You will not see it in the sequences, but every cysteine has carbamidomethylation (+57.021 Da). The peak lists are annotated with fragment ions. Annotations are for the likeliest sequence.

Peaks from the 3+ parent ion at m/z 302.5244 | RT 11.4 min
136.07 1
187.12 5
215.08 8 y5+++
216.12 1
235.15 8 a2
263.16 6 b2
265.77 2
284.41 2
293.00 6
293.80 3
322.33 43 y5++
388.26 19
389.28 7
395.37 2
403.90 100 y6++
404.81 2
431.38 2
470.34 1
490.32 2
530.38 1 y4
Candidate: VYIVQKR
Confidence: probable, 95%
Molecular formula: C42H72N12O10
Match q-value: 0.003
Protein match: DNA-directed RNA polymerase subunit beta (rpoB, P37870)
Species: Bacillus subtilis

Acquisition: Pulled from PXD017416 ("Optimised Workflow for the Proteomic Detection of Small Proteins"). The sample was prepared from Bacillus subtilis subsp. subtilis str. 168. Experimental condition: strain: 168 trp+; material: cells (intracellular proteins); extract: Arg-C digest; method: LTQ Orbitrap Elite, CID. Fragmented using CID. Fragment tolerance: 0.5 m/z.